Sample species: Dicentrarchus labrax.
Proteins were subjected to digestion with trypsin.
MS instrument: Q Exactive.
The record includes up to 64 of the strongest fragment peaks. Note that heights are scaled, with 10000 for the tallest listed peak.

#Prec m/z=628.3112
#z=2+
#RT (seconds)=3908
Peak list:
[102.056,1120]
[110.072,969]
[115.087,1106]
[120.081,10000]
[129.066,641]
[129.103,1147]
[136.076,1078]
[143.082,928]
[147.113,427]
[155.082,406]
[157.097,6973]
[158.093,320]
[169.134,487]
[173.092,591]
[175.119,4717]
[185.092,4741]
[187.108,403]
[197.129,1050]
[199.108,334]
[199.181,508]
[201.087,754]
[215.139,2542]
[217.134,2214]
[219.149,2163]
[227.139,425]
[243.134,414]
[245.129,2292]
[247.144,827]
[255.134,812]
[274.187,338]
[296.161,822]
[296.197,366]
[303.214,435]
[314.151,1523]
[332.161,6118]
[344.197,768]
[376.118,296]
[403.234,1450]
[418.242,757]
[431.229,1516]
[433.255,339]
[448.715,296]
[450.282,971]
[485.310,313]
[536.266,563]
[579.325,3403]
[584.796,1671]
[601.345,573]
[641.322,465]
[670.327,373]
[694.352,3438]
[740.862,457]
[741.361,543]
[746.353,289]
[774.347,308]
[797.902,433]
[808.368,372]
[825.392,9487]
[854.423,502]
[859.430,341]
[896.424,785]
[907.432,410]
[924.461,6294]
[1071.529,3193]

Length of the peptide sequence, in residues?
Residues: 10.

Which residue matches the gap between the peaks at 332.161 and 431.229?
Peak-to-peak difference 99.068; matches valine (V), residue mass 99.068.

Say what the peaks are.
[(120.081, "immonium F"), (825.392, "y(6)"), (157.097, "a(2)"), (924.461, "y(7)"), (332.161, "b(3)"), (185.092, "b(2)"), (175.119, "y(1)"), (694.352, "y(5)"), (579.325, "y(4)"), (1071.529, "y(8)"), (245.129, "internal-PF"), (217.134, "internal-PF-CO"), (219.149, "internal-FV-CO"), (584.796, "y(9)++"), (314.151, "b(3)-H2O"), (431.229, "b(4)"), (403.234, "a(4)"), (102.056, "immonium E"), (450.282, "y(3)"), (247.144, "internal-FV"), (344.197, "internal-PFV"), (536.266, "y(8)++"), (303.214, "y(2)"), (907.432, "y(7)-NH3"), (808.368, "y(6)-NH3"), (433.255, "y(3)-NH3"), (158.093, "y(1)-NH3"), (376.118, "internal-MDE")]

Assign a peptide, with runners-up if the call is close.
#1 SPFVMDEFKR: very high

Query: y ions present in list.
y1, y2, y3, y4, y5, y6, y7, y8 and y9.

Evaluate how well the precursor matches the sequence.
Calc. m/z 628.3106, error +0.9 ppm.